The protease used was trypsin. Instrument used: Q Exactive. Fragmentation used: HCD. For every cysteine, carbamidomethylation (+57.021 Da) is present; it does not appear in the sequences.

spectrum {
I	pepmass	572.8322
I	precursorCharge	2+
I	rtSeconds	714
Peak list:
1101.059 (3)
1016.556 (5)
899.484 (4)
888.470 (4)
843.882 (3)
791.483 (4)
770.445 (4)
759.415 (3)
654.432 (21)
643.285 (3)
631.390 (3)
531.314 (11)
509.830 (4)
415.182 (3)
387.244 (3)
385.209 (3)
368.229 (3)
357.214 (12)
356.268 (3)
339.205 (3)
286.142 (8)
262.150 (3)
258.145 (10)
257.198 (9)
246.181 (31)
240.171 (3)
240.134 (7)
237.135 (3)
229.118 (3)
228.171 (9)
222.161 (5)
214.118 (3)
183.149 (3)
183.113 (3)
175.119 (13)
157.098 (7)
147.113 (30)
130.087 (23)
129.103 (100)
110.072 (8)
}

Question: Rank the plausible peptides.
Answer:
  KKEEVGVEVK (prob. 99%)

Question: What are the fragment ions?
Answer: y1-H2O (129.103), y1-NH3 (130.087), y1 (147.113), y2-H2O (228.171), b2-NH3 (240.171), y2 (246.181), b2 (257.198), int(EVG) (286.142), y3-H2O (357.214), b3-H2O (368.229), int(EVGV) (385.209), int(EEVG) (415.182), y5 (531.314), b7 (770.445), y8 (888.470), b8 (899.484), y9 (1016.556)

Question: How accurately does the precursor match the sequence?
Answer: With a calculated m/z of 572.8322, the error comes to -0.1 ppm.